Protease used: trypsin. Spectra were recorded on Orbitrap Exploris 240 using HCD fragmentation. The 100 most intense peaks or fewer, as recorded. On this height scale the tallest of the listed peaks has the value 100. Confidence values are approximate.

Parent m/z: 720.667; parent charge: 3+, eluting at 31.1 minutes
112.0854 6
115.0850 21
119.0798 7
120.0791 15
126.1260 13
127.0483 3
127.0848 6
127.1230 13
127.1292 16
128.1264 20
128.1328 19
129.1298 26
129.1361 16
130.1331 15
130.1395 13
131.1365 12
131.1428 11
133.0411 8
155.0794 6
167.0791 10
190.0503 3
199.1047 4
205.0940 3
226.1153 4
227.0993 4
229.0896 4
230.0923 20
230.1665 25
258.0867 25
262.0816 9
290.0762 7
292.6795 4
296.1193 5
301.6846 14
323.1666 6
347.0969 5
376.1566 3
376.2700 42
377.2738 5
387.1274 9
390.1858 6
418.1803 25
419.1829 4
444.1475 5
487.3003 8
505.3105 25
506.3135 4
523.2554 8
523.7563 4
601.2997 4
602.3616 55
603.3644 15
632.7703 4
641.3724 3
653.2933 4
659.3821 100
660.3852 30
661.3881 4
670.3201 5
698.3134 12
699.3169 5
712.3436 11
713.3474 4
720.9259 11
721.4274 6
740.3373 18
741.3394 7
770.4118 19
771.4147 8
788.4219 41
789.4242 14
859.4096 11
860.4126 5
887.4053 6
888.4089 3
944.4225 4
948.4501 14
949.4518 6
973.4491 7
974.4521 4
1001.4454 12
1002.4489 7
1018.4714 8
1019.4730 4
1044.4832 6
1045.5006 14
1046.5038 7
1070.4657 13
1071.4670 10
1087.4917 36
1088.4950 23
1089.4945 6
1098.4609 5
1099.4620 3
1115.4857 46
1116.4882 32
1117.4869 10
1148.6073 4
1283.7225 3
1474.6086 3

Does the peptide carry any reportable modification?
Yes, modified as follows: carbamidomethylation on C2, carbamidomethylation on C12 and a TMT 6/10/11-plex tag on K17.

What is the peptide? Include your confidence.
1. TC[Carbamidomethyl]RPPQFGGNPC[Carbamidomethyl]EGPEK[TMT6plex]: 99%

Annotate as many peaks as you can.
112.0854	imm(R-NH3)
120.0791	imm(F)
126.1260	reporter ion
127.0848	int GP-CO
127.1230	reporter ion
127.1292	reporter ion
128.1264	reporter ion
128.1328	reporter ion
129.1298	reporter ion
129.1361	reporter ion
130.1331	reporter ion
130.1395	reporter ion
131.1365	reporter ion
131.1428	reporter ion
133.0411	imm(C(cam))
155.0794	int GP
199.1047	int PE-CO
205.0940	int FG
226.1153	int PQ
227.0993	int PE
229.0896	int GGN
230.0923	int PC[Carbamidomethyl]-CO
230.1665	cleaved tag
258.0867	int PC[Carbamidomethyl]
262.0816	b2+
290.0762	int C[Carbamidomethyl]E
292.6795	y3-H2O++
301.6846	y3++
323.1666	int PPQ
347.0969	int C[Carbamidomethyl]EG
376.1566	int FGGN
376.2700	y1+
377.2738	y1+ iso1
387.1274	int PC[Carbamidomethyl]E
390.1858	a3+
418.1803	b3+
419.1829	b3+ iso1
444.1475	int PC[Carbamidomethyl]EG
487.3003	y2-H2O+
505.3105	y2+
506.3135	y2+ iso1
523.2554	y7++
523.7563	y7++ iso1
602.3616	y3+
603.3644	y3+ iso1
641.3724	y4-H2O+
659.3821	y4+
660.3852	y4+ iso1
661.3881	y4+ iso2
712.3436	a6+
713.3474	a6+ iso1
740.3373	b6+
741.3394	b6+ iso1
770.4118	y5-H2O+
771.4147	y5-H2O+ iso1
788.4219	y5+
789.4242	y5+ iso1
859.4096	a7+
860.4126	a7+ iso1
887.4053	b7+
888.4089	b7+ iso1
944.4225	b8+
948.4501	y6+
949.4518	y6+ iso1
973.4491	a9+
974.4521	a9+ iso1
1001.4454	b9+
1002.4489	b9+ iso1
1045.5006	y7+
1046.5038	y7+ iso1
1087.4917	a10+
1088.4950	a10+ iso1
1089.4945	a10+ iso2
1098.4609	b10-NH3+
1099.4620	b10-NH3+ iso1
1115.4857	b10+
1116.4882	b10+ iso1
1117.4869	b10+ iso2

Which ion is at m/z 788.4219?
The ion observed at m/z 788.4219 is y5+. It represents the last 5 residues (EGPEK), charge 1+.

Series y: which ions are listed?
y1, y2, y3, y4, y5, y6 and y7.

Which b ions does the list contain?
b2, b3, b6, b7, b8, b9 and b10.